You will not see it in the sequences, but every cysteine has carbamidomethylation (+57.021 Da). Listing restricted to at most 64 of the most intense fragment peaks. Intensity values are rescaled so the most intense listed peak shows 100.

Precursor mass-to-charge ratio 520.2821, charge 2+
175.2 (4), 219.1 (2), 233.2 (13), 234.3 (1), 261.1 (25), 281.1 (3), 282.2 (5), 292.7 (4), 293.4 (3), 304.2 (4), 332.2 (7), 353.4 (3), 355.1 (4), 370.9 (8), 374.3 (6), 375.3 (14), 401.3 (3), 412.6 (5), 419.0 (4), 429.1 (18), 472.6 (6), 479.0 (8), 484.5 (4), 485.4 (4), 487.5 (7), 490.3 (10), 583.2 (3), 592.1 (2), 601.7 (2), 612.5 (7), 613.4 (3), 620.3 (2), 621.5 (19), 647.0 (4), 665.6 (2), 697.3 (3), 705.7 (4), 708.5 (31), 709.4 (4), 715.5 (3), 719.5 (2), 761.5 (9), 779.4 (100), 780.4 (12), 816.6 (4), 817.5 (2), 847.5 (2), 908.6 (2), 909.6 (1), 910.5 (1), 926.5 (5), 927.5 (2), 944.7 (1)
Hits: {"LFASVFAER": "99%"}
Mods: none | Molecular formula: C49H74N12O13 | Precursor mass error: -0.2 ppm | Explained intensity: 64% | Backbone bonds with an ion: 6 of 8 | Protein: Purine biosynthesis transcriptional repressor PurR (purR, P37551) | Residues: 121-129 | Taxon: Bacillus subtilis | Measured neutral mass: 1038.550 Da
Marked peaks:
175.2 4 y1
219.1 2 ?
233.2 13 a2
234.3 1 ?
261.1 25 b2
281.1 3 ?
282.2 5 ?
292.7 4 ?
293.4 3 ?
304.2 4 ?
332.2 7 b3
353.4 3 ?
355.1 4 ?
370.9 8 ?
374.3 6 ?
375.3 14 y3
401.3 3 b4-H2O
412.6 5 ?
419.0 4 ?
429.1 18 ?
472.6 6 ?
479.0 8 ?
484.5 4 ?
485.4 4 ?
487.5 7 ?
490.3 10 a5
583.2 3 ?
592.1 2 ?
601.7 2 ?
612.5 7 ?
613.4 3 ?
620.3 2 ?
621.5 19 y5
647.0 4 ?
665.6 2 ?
697.3 3 ?
705.7 4 ?
708.5 31 y6
709.4 4 y6 isotope
715.5 3 ?
719.5 2 ?
761.5 9 y7-H2O
779.4 100 y7
780.4 12 y7 isotope
816.6 4 ?
817.5 2 ?
847.5 2 b8-H2O
908.6 2 y8-H2O
909.6 1 ?
910.5 1 ?
926.5 5 y8
927.5 2 y8 isotope
944.7 1 ?

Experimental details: Species of origin: Bacillus subtilis subsp. subtilis str. 168. The study looks for new ribosome rescue factors in Bacillus subtilis and identifies YlmH as a ribosome-associated quality control factor. Proteomics of anti-FLAG pull-downs (YlmH-FLAG, other tagged proteins and an untagged control) confirmed that YlmH co-purifies with 50S ribosomal subunit proteins. Proteins were digested with trypsin. The experiment used Q Exactive Plus as its mass spectrometer. MS2 resolution: low (0.5 m/z tolerance).